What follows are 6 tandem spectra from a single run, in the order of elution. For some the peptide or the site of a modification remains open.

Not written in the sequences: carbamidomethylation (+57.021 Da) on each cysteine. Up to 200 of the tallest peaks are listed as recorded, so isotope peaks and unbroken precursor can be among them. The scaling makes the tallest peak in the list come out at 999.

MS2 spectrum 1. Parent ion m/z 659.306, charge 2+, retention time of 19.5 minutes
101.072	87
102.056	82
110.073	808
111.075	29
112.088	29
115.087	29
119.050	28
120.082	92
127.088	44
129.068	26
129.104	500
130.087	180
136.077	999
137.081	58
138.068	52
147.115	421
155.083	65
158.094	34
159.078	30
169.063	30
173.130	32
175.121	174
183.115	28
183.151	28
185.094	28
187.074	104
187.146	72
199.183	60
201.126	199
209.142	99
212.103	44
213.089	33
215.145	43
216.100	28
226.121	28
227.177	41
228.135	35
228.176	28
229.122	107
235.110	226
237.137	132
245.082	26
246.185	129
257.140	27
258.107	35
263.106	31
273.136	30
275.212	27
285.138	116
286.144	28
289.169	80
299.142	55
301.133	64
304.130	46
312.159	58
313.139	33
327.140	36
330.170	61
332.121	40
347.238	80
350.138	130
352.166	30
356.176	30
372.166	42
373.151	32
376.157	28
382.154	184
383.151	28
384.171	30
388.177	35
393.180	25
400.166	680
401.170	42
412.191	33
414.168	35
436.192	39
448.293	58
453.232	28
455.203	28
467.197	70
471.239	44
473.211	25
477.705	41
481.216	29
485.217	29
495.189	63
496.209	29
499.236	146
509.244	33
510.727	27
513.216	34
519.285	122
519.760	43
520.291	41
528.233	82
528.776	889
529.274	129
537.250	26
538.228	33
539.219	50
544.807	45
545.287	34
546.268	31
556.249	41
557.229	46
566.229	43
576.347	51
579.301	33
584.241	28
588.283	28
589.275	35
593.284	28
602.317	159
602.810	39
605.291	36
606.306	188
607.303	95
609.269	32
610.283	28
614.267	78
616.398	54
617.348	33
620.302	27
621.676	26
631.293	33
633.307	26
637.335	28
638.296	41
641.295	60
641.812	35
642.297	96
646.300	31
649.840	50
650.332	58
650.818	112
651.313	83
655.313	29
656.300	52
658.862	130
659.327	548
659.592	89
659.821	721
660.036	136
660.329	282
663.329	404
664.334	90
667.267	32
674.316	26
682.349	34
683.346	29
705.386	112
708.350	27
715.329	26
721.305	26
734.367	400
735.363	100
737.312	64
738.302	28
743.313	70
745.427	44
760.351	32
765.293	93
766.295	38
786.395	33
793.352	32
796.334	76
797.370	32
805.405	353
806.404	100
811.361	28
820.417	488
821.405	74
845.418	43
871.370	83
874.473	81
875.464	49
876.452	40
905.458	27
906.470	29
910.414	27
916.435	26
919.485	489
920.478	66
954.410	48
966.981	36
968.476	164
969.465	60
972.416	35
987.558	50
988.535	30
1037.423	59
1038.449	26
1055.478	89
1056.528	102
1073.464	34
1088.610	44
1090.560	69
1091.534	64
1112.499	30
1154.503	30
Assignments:
| m/z | ion |
|---|---|
| 102.056 | a1 |
| 112.088 | immonium R-NH3 |
| 136.077 | immonium Y |
| 137.081 | immonium Y iso1 |
| 158.094 | y1-NH3 |
| 159.078 | a2 |
| 169.063 | b2-H2O |
| 175.121 | y1 |
| 187.074 | b2 |
| 212.103 | internal GPG |
| 226.121 | internal AGP |
| 289.169 | y3 |
| 350.138 | b3 |
| 495.189 | b4-H2O |
| 556.249 | a5 |
| 566.229 | b5-H2O |
| 584.241 | b5 |
| 589.275 | y6-NH3 |
| 606.306 | y6 |
| 646.300 | y7-NH3 |
| 663.329 | y7 |
| 664.334 | y7 iso1 |
| 734.367 | y8 |
| 735.363 | y8 iso1 |
| 805.405 | y9 |
| 806.404 | y9 iso1 |
| 968.476 | y10 |
Matches:
1. EGYYAAGPGYGGR	99%

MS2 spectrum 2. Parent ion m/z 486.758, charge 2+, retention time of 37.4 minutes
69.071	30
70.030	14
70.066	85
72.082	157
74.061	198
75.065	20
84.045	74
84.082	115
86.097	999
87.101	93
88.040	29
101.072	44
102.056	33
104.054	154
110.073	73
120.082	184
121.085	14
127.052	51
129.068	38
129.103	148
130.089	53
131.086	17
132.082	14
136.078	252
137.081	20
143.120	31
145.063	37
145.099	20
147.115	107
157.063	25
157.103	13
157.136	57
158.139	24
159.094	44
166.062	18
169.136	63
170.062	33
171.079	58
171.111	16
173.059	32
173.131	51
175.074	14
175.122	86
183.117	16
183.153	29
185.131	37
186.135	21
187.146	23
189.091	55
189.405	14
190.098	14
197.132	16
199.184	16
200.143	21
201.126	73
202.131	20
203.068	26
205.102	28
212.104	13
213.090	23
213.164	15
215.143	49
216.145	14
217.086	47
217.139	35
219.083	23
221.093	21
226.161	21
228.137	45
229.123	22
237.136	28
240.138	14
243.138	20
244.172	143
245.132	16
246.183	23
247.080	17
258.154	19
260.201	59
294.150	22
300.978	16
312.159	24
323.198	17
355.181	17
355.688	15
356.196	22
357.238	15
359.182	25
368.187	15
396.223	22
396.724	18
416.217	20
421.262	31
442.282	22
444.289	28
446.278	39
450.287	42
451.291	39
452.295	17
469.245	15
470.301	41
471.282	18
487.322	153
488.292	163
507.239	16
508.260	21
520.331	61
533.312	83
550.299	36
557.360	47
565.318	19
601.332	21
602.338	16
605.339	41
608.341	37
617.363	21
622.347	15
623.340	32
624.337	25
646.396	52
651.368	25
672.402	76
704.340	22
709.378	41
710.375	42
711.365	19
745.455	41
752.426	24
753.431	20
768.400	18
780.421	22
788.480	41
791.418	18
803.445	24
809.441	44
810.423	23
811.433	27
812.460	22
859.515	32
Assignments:
| m/z | ion |
|---|---|
| 72.082 | immonium V |
| 74.061 | immonium T |
| 75.065 | immonium T iso1 |
| 104.054 | immonium M |
| 120.082 | immonium F |
| 121.085 | immonium F iso1 |
| 136.078 | immonium Y |
| 137.081 | immonium Y iso1 |
| 175.122 | y1 |
| 221.093 | b2 |
| 294.150 | a3 |
| 396.223 | y7-H2O^2+ |
| 396.724 | y7-H2O^2+ iso1 |
| 421.262 | y3 |
| 520.331 | y4 |
| 651.368 | y5 |
| 752.426 | y6 |
| 753.431 | y6 iso1 |
| 791.418 | y7-H2O |
| 809.441 | y7 |
Matches:
1. YGTMVFVR	85%

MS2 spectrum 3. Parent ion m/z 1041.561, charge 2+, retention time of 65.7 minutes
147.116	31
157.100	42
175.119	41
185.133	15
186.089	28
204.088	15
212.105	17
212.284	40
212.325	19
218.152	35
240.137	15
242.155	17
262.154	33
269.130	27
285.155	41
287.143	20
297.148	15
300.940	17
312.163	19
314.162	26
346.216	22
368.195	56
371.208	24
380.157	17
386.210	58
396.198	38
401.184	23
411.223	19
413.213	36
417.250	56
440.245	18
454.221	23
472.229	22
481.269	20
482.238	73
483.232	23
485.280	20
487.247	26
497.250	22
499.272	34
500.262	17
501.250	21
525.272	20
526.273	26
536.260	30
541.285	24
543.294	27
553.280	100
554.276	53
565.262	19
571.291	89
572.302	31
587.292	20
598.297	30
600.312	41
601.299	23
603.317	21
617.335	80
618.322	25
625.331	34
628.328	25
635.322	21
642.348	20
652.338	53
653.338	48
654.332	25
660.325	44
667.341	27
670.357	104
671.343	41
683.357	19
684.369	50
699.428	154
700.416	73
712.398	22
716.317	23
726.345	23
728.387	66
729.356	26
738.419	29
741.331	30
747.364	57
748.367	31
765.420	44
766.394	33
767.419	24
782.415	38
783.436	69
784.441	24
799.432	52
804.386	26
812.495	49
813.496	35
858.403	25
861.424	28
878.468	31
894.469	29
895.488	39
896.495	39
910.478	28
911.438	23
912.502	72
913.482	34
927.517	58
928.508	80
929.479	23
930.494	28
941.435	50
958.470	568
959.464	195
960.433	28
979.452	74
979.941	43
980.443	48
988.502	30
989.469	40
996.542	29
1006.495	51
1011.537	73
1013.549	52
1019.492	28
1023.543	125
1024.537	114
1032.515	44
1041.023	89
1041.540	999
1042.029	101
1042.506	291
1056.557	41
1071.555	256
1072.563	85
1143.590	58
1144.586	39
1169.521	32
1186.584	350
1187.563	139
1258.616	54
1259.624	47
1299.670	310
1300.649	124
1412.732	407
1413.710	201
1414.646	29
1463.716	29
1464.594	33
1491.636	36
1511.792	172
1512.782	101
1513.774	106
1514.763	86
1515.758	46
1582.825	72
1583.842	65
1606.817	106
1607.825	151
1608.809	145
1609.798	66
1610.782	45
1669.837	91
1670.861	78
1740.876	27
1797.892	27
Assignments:
| m/z | ion |
|---|---|
| 147.116 | y1 |
| 157.100 | b2 |
| 186.089 | internal GQ |
| 212.105 | internal PN |
| 218.152 | y2 |
| 285.155 | b3 |
| 346.216 | y3 |
| 413.213 | b5 |
| 417.250 | y4 |
| 482.238 | b6-H2O |
| 543.294 | a7 |
| 553.280 | b7-H2O |
| 571.291 | b7 |
| 603.317 | y6 |
| 652.338 | b8-H2O |
| 660.325 | y7 |
| 670.357 | b8 |
| 729.356 | y8-H2O |
| 747.364 | y8 |
| 748.367 | y8 iso1 |
| 765.420 | b9-H2O |
| 766.394 | b9-NH3 |
| 783.436 | b9 |
| 784.441 | b9 iso1 |
| 861.424 | y9 |
| 941.435 | y10-NH3 |
| 958.470 | y10 |
| 1011.537 | b11 |
| 1071.555 | y11 |
| 1072.563 | y11 iso1 |
| 1169.521 | y12-NH3 |
| 1186.584 | y12 |
| 1299.670 | y13 |
| 1412.732 | y14 |
| 1511.792 | y15 |
| 1582.825 | y16 |
Matches:
1. VGQGASAVLLDLPNSGGEAQAK	99%

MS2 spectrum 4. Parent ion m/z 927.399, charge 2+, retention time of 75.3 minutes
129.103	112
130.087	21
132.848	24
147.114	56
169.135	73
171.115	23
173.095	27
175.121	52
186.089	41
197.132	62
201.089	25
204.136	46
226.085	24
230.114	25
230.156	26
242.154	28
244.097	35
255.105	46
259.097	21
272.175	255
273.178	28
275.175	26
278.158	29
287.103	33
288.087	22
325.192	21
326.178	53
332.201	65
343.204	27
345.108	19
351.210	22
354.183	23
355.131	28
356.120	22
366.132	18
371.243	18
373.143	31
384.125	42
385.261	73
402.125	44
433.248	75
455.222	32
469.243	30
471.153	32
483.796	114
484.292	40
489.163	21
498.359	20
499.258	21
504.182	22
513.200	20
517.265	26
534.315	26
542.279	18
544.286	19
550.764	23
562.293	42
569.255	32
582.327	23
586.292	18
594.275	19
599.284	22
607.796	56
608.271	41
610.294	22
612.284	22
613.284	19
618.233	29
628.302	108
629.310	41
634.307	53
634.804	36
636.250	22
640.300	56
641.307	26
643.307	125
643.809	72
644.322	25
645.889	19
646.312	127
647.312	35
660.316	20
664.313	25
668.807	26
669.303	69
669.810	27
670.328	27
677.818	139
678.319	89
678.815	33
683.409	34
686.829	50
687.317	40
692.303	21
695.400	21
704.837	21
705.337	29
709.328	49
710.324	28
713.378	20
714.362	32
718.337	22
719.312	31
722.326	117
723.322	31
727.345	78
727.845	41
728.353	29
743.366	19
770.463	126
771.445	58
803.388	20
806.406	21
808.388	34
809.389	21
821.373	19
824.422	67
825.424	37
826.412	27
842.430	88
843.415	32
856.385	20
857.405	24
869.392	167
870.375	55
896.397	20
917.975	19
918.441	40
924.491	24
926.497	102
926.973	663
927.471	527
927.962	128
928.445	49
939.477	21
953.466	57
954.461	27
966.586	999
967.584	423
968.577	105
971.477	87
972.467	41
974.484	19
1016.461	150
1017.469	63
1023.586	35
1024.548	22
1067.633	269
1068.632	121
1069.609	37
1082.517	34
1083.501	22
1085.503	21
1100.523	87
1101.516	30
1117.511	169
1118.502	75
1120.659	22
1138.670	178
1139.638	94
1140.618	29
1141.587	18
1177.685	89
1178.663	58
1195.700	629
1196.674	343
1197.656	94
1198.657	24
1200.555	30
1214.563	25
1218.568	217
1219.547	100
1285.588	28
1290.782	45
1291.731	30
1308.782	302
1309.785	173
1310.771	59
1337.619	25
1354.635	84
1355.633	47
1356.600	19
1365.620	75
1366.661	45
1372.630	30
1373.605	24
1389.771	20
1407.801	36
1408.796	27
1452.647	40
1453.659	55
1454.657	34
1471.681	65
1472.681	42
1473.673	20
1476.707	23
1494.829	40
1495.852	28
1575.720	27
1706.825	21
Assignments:
| m/z | ion |
|---|---|
| 129.103 | y1-H2O |
| 130.087 | y1-NH3 |
| 147.114 | y1 |
| 204.136 | y2 |
| 275.175 | y3 |
| 287.103 | b4 |
| 332.201 | y4 |
| 384.125 | b5-H2O |
| 402.125 | b5 |
| 433.248 | y5 |
| 471.153 | b6-H2O |
| 489.163 | b6 |
| 544.286 | y6-H2O |
| 562.293 | y6 |
| 618.233 | b7-H2O |
| 722.326 | y7 |
| 869.392 | y8 |
| 870.375 | y16^2+ |
| 1016.461 | y9 |
| 1017.469 | y9 iso1 |
| 1117.511 | y10 |
| 1200.555 | y11-H2O |
| 1218.568 | y11 |
| 1365.620 | y12 |
| 1452.647 | y13 |
| 1453.659 | y13 iso1 |
| 1454.657 | y13 iso2 |
Matches:
1. GGGDDSFTTFFCETGAGK	99%

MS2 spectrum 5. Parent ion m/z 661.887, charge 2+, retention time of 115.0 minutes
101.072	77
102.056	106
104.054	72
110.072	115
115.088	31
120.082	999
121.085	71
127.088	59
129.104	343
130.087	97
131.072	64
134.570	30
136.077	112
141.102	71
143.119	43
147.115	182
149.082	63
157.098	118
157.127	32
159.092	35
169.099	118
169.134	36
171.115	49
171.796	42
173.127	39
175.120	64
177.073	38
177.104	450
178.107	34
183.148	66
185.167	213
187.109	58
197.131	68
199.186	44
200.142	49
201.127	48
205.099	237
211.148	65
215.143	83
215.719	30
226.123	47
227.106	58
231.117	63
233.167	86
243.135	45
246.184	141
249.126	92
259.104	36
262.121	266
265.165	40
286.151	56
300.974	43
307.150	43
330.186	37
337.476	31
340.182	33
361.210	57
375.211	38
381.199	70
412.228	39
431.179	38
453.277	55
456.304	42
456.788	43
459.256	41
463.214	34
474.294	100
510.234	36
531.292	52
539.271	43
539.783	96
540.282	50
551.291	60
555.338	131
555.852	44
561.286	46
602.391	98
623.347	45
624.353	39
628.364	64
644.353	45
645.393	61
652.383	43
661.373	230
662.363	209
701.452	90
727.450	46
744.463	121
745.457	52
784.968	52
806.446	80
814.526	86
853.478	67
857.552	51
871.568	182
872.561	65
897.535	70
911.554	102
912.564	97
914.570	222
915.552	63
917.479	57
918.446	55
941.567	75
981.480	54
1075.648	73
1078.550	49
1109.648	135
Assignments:
| m/z | ion |
|---|---|
| 120.082 | immonium F |
| 121.085 | immonium F iso1 |
| 129.104 | y1-H2O |
| 130.087 | y1-NH3 |
| 147.115 | y1 |
| 177.104 | a2 |
| 178.107 | a2 iso1 |
| 205.099 | b2 |
| 246.184 | y2 |
| 262.121 | b3 |
| 361.210 | y3 |
| 474.294 | y4 |
| 561.286 | b6-H2O |
| 628.364 | y5-NH3 |
| 645.393 | y5 |
| 727.450 | y6-NH3 |
| 744.463 | y6 |
| 857.552 | y7 |
| 897.535 | y8-NH3 |
| 914.570 | y8 |
Matches:
1. GFGFGLVK[+43.0058]LDVK	90%

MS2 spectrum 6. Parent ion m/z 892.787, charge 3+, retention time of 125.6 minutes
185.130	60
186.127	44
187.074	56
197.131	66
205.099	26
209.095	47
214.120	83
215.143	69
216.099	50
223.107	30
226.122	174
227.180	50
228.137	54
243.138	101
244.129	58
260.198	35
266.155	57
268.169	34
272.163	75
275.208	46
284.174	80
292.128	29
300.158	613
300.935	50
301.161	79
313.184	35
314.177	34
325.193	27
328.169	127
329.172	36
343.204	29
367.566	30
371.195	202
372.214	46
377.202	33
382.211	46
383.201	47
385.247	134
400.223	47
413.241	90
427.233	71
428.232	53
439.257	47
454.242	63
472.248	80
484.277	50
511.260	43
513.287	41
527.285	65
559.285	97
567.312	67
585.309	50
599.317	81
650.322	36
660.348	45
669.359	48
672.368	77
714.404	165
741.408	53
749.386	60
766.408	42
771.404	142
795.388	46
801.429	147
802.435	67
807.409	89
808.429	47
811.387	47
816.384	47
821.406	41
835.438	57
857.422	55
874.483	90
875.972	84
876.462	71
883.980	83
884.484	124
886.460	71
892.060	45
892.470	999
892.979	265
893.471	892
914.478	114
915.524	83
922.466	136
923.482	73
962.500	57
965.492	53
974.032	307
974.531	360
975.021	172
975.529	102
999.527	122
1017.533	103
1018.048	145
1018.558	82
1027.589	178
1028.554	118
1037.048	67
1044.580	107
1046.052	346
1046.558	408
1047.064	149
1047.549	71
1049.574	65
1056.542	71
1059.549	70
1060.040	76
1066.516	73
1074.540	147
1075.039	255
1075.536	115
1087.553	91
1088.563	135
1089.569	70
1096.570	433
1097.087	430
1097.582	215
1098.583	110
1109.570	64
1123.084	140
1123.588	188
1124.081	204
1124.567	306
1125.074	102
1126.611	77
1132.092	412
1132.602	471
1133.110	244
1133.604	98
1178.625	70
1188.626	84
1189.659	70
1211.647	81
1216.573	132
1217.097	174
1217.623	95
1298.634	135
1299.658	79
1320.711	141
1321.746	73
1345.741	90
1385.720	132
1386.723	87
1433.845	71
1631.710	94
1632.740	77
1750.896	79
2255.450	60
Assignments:
| m/z | ion |
|---|---|
| 226.122 | b2-H2O |
| 244.129 | b2 |
| 275.208 | y2 |
| 313.184 | a3 |
| 527.285 | b5 |
| 795.388 | b15-NH3^2+ |
| 816.384 | y14^2+ |
| 835.438 | y7 |
| 914.478 | b9-NH3 |
| 922.466 | y8 |
| 1044.580 | b10 |
| 1066.516 | y19-NH3^2+ |
| 1075.039 | y19^2+ |
| 1075.536 | y19^2+ iso1 |
| 1124.567 | y20^2+ |
| 1125.074 | y20^2+ iso1 |
| 1216.573 | y22^2+ |
| 1298.634 | y11 |
| 1631.710 | y14 |
Matches:
1. DKPSVFSGLLGFEDNFSSMNLDKK with an M+1 precursor	50%

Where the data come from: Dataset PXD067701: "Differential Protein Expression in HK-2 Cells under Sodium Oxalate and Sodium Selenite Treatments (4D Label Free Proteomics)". Derived from Homo sapiens. Sample details: strain: HK-2; material: cells. Proteins were subjected to digestion with trypsin. Recorded with HCD fragmentation (instrument: Q Exactive).